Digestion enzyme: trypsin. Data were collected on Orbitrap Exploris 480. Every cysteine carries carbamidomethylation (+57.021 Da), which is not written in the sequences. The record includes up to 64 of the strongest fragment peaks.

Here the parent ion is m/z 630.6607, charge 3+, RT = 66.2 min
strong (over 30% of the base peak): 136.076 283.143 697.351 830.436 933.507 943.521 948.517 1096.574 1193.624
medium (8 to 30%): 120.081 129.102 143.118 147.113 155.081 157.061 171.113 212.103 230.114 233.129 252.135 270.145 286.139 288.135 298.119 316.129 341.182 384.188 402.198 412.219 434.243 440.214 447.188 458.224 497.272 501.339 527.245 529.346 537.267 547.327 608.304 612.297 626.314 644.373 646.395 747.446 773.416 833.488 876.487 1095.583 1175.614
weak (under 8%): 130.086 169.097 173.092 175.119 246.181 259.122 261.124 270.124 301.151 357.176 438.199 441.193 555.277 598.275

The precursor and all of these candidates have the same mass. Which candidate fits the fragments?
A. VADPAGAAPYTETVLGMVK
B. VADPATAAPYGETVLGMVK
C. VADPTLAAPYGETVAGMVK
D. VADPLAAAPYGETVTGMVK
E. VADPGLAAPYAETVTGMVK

Candidate B, VADPATAAPYGETVLGMVK. Series b and y, matched ions: 9 for A, 15 for B, 5 for C, 5 for D and 6 for E.

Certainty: high, 99%
Interpreted peaks: 147.113: y(1) | 246.181: y(2) | 434.243: y(4) | 547.327: y(5) | 646.395: y(6) | 747.446: y(7) | 876.487: y(8) | 933.507: y(9) | 1096.574: y(10) | 1193.624: y(11) | 171.113: b(2) | 286.139: b(3) | 555.277: b(6) | 626.314: b(7) | 697.351: b(8) | 129.102: y(1)-H2O | 130.086: y(1)-NH3 | 1175.614: y(11)-H2O | 537.267: b(6)-H2O | 608.304: b(7)-H2O | 143.118: a(2) | 155.081: int. AT-H2O | 169.097: int. PA | 173.092: int. AT | 233.129: int. PY-CO | 252.135: int. PAT-H2O | 261.124: int. PY | 270.145: int. PAT | 288.135: int. GMV | 341.182: int. PATA | 412.219: int. PATAA | 447.188: int. PYGE | 136.076: imm Y
Probable co-eluting peptide: YFDGFQGLAIK, 2+, precursor 629.83. Ions: 501.339: y(5) | 833.488: y(8) | 948.517: y(9) | 1095.583: y(10)